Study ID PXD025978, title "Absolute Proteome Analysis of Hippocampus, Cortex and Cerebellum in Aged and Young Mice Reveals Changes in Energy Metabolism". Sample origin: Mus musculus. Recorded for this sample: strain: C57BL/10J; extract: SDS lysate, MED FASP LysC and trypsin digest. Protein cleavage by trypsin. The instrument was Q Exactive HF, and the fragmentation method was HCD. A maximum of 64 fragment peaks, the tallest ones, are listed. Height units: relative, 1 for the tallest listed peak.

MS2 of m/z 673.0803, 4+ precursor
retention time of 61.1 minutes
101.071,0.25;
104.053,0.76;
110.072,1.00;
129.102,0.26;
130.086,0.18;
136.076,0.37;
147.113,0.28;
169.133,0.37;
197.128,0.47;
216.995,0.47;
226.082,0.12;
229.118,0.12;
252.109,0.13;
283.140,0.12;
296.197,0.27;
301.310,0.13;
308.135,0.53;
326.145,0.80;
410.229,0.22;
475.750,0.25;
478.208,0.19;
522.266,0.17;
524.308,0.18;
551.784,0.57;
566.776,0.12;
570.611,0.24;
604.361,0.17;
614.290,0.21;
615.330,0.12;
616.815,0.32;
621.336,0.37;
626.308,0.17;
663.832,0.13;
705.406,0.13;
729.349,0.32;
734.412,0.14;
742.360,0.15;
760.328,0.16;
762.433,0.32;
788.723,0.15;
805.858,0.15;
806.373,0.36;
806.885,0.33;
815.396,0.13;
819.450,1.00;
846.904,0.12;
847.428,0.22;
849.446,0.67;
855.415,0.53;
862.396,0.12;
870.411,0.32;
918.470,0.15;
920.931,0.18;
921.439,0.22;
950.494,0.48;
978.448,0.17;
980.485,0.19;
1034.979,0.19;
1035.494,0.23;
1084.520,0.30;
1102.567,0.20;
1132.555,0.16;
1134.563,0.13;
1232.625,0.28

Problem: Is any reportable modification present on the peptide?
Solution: No, there is none to report.

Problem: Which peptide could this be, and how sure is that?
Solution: TSHPVVIDMPEHNPGQMGGTMRLGK
Probability: 99%

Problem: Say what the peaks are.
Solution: 101.071 = imm Q | 104.053 = imm M | 110.072 = imm H | 129.102 = y1-H2O | 130.086 = y1-NH3 | 147.113 = y1 | 169.133 = internal PV-CO | 197.128 = internal PV | 229.118 = internal ID | 252.109 = internal HN | 283.140 = internal PGQ | 296.197 = internal PVV | 308.135 = b3-H2O | 326.145 = b3 | 410.229 = y8++ | 475.750 = y9++ | 522.266 = b5 | 524.308 = internal PVVID | 570.611 = y16+++ | 604.361 = y5 | 614.290 = y17+++ | 616.815 = y12++ | 621.336 = b6 | 705.406 = y6 | 729.349 = b13++ | 734.412 = b7 | 742.360 = y14++ | 762.433 = y7 | 788.723 = y22+++ | 806.373 = b15++ | 806.885 = y15++ | 819.450 = y8 | 846.904 = y16-NH3++ | 849.446 = b8 | 855.415 = y16++ | 870.411 = b16++ | 920.931 = y17++ | 921.439 = y17++ 13C | 950.494 = y9 | 978.448 = y18++ | 980.485 = b9 | 1034.979 = y19++ | 1084.520 = y20++ | 1232.625 = y12